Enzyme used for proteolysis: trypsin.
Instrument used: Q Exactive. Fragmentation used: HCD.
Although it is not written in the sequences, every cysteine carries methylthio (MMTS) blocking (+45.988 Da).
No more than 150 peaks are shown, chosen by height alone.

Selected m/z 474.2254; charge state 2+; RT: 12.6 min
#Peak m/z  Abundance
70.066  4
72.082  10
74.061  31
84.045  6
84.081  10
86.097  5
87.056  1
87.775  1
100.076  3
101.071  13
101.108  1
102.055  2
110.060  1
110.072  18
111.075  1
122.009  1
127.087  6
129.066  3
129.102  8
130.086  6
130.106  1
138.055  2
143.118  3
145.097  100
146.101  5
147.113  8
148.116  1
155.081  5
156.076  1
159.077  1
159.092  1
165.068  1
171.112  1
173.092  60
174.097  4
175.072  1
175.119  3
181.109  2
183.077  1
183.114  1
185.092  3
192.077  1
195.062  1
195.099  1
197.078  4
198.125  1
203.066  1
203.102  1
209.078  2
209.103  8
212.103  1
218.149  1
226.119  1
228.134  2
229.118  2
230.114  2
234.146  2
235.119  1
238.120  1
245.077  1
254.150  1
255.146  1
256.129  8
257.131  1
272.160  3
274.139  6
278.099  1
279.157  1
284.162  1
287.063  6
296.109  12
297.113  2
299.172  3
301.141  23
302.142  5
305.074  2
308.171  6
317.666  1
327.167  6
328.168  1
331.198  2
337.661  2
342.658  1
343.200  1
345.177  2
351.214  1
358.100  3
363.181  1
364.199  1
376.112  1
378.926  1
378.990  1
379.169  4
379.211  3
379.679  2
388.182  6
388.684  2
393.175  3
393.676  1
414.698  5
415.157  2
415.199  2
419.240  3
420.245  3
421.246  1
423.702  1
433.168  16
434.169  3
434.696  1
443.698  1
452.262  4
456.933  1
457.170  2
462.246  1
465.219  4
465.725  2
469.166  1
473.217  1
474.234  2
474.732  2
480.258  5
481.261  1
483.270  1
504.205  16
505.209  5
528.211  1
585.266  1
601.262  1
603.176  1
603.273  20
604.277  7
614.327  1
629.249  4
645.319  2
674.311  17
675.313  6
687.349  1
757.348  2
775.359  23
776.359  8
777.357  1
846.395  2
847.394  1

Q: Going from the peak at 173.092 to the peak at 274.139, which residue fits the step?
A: The spacing of 101.047 matches threonine (T), whose residue mass is 101.048.

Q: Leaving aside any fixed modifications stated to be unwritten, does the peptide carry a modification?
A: No, none.

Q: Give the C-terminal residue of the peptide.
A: Lysine, K.

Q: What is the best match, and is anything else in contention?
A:
#1 TATAVAHCK (99%)

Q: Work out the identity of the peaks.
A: 147.113 = y1+, 296.109 = y2+, 433.168 = y3+, 504.205 = y4+, 603.273 = y5+, 674.311 = y6+, 337.661 = y6++, 775.359 = y7+, 388.182 = y7++, 846.395 = y8+, 423.702 = y8++, 173.092 = b2+, 274.139 = b3+, 345.177 = b4+, 129.102 = y1-H2O+, 130.086 = y1-NH3+, 278.099 = y2-H2O+, 415.157 = y3-H2O+, 757.348 = y7-H2O+, 414.698 = y8-H2O++, 155.081 = b2-H2O+, 256.129 = b3-H2O+, 327.167 = b4-H2O+, 317.666 = b7-H2O++, 74.061 = a1+, 145.097 = a2+, 465.219 = prec-H2O++, 143.118 = internal-AV-CO, 171.112 = internal-AV, 181.109 = internal-AH-CO, 209.103 = internal-AH, 254.150 = internal-TAV-H2O, 272.160 = internal-TAV, 287.063 = internal-HC, 308.171 = internal-VAH, 343.200 = internal-ATAV, 358.100 = internal-AHC, 379.211 = internal-AVAH, 457.170 = internal-VAHC, 72.082 = immonium V, 84.081 = immonium K-NH3, 101.108 = immonium K, 110.072 = immonium H, 111.075 = immonium H isotope, 130.106 = y1-H2O+ isotope, 146.101 = a2+ isotope, 148.116 = y1+ isotope, 174.097 = b2+ isotope, 257.131 = b3-H2O+ isotope, 297.113 = y2+ isotope, 328.168 = b4-H2O+ isotope, 388.684 = y7++ isotope, 415.199 = y8-H2O++ isotope, 434.169 = y3+ isotope, 505.209 = y4+ isotope, 604.277 = y5+ isotope, 675.313 = y6+ isotope, 776.359 = y7+ isotope, 777.357 = y7+ 2nd isotope, 847.394 = y8+ isotope

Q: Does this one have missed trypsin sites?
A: It has none.

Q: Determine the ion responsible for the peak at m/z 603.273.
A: Assignment for m/z 603.273: y5+, i.e. the last 5 residues (VAHCK), charge 1+.

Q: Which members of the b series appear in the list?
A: b2, b3 and b4.